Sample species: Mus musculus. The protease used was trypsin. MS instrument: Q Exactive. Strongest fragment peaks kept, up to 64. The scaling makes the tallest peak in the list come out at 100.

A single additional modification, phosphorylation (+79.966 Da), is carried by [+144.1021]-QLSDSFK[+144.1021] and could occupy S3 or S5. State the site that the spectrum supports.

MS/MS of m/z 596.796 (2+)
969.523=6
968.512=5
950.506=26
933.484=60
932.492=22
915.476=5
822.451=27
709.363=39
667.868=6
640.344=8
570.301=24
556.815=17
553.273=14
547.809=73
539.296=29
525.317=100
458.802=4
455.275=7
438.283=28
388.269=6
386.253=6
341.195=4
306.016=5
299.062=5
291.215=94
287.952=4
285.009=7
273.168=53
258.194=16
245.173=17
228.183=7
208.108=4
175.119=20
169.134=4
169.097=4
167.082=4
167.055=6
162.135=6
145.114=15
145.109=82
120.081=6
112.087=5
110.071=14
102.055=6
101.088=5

The observation of y(3) at 525.317 and y(4) at 640.344 is consistent with S3 and inconsistent with S5. The peptide is [+144.1021]-QLS[+79.9663]DSFK[+144.1021], with the modification on S3.

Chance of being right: 99%
Matched peaks:
  120.08 immonium F
  145.11 intact tag
  245.17 a(1)
  273.17 b(1)
  291.22 y(1)
  386.25 b(2)
  438.28 y(2)
  455.28 b(3)-H3PO4
  525.32 y(3)
  547.81 precursor-H3PO4++
  570.30 b(4)-H3PO4
  640.34 y(4)
  709.36 y(5)-H3PO4
  822.45 y(6)-H3PO4